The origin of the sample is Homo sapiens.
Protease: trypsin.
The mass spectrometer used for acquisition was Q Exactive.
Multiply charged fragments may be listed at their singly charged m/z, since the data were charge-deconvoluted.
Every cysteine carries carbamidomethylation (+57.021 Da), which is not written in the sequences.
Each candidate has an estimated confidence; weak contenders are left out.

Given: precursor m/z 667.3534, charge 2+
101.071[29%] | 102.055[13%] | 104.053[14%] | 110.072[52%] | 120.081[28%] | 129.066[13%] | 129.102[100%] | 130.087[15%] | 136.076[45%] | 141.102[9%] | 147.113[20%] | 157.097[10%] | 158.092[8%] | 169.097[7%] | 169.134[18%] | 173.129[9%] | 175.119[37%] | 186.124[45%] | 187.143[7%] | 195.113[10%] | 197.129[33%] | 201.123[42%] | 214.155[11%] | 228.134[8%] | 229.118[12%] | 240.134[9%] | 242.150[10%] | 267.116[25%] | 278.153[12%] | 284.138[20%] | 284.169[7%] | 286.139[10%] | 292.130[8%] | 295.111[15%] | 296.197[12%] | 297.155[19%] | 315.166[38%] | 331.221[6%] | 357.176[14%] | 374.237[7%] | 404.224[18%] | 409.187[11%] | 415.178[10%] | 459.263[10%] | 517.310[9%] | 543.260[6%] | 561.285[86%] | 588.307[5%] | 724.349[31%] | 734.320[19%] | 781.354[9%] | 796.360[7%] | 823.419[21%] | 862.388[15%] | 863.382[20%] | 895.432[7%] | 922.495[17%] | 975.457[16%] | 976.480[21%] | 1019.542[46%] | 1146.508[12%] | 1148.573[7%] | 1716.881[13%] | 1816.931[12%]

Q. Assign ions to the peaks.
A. y1 +K = 147.11 | y2 +M = 278.15 | y4 +PW = 561.29 | y5 +Y = 724.35 | y6 +V = 823.42 | y7 +V = 922.50 | y8 +P = 1019.54 | y9 +E = 1148.57 | b2 +GK = 186.12 | b3 +E = 315.17 | y1-H2O = 129.10 | y1-NH3 = 130.09 | b2-NH3 = 169.10 | b3-H2O = 297.16 | internal PVV = 296.20 | internal PWM = 415.18 | internal PVVY = 459.26 | imm E = 102.06 | imm M = 104.05 | imm Y = 136.08

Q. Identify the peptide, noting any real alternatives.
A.
1. GKEPVVYPWMK, 0.99

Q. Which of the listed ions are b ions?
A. b2 and b3.

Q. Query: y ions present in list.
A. y1, y2, y4, y5, y6, y7, y8 and y9.

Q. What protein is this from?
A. Homeobox protein Hox-A4 (HOXA4, Q00056), residues 189 to 199.